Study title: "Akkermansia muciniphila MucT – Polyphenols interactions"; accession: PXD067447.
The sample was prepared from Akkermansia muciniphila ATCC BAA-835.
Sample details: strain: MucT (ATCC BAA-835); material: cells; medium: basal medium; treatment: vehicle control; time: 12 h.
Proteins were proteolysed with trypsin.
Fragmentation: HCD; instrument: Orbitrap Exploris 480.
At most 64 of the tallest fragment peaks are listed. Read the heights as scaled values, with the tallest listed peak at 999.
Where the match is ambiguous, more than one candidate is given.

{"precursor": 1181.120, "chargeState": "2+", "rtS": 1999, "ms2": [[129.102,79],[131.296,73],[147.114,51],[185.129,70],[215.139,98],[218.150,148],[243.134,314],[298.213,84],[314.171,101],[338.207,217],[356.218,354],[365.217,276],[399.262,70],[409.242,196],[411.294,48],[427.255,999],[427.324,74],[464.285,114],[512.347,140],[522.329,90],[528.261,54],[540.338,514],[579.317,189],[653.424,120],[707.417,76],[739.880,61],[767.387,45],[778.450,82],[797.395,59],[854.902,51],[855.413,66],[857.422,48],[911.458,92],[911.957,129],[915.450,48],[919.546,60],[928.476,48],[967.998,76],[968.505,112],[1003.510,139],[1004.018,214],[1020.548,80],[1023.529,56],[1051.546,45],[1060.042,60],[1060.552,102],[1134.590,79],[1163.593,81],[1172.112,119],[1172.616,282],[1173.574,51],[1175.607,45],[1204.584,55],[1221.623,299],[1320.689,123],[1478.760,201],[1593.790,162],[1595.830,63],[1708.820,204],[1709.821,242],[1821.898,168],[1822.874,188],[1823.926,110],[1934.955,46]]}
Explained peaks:
147.114: y1 +K
218.150: y2 +A
365.217: y3 +F
464.285: y4 +V
579.317: y5 +D
707.417: y6 +K
778.450: y7 +A
1020.548: y9 +NQ
1134.590: y10 +N
1221.623: y11 +S
1320.689: y12 +V
1478.760: y14 +GT
739.880: y14^2
1593.790: y15 +D
797.395: y15^2
1708.820: y16 +D
854.902: y16^2
1821.898: y17 +I
911.458: y17^2
1934.955: y18 +I
967.998: y18^2
1003.510: y19^2 +A
1060.042: y20^2 +I
243.134: b2 +EL
356.218: b3 +I
427.255: b4 +A
540.338: b5 +I
653.424: b6 +I
129.102: y1-H2O
1204.584: y11-NH3
1051.546: y20-NH3^2
338.207: b3-H2O
409.242: b4-H2O
522.329: b5-H2O
1023.529: b10-H2O
215.139: a2
399.262: a4
512.347: a5
1172.112: precursor-H2O^2
1172.616: precursor-NH3^2
185.129: internal IA
298.213: internal LIA
411.294: internal LIAI
911.957: y17^2 M+1
968.505: y18^2 M+1
1004.018: y19^2 M+1
1060.552: y20^2 M+1
1709.821: y16 M+1
Potential peptides:
1) ELIAIIDDGTVSNNQAKDVFAK, probability 99%
Elemental formula: C103H169N27O36
Theoretical neutral mass: 2360.2224 Da
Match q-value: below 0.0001